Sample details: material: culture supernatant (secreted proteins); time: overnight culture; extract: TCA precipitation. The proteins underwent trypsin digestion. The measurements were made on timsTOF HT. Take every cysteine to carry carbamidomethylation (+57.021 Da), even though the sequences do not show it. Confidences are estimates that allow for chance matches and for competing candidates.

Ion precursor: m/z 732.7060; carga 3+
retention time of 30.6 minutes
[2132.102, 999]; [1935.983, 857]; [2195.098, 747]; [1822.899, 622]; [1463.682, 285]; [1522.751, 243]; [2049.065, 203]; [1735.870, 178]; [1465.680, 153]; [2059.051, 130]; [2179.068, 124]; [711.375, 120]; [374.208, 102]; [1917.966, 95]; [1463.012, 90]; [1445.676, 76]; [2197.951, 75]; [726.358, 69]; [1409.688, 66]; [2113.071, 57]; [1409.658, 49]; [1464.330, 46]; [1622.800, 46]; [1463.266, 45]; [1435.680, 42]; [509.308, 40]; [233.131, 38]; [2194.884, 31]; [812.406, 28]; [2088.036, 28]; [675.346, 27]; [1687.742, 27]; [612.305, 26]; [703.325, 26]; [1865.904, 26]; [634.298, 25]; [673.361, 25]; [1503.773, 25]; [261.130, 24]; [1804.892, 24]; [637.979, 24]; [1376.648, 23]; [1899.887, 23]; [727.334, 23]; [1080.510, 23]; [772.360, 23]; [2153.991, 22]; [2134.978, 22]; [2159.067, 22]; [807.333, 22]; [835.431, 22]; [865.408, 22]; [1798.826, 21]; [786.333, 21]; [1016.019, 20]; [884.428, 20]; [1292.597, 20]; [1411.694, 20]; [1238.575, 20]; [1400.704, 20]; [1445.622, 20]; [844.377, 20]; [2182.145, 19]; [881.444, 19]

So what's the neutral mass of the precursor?
The value is 2195.096 Da, the product of (m/z − 1.00728) and 3.

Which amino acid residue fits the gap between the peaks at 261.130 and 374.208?
The gap comes to 113.078. The residue that fits is leucine or isoleucine (L/I), residue mass 113.084.

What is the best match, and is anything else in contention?
M(ox)IISNVIADRADEQDAYKK
ID confidence: very strong

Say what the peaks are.
mz,ion
509.308,y4
881.444,y7
612.305,y10^2
1409.658,y12
1522.751,y13
1735.870,y15
1822.899,y16
1935.983,y17
2049.065,y18
261.130,b2
374.208,b3
1804.892,y16-18
1917.966,y17-18
1016.019,y18-18^2
233.131,a2
711.375,precursor-64^3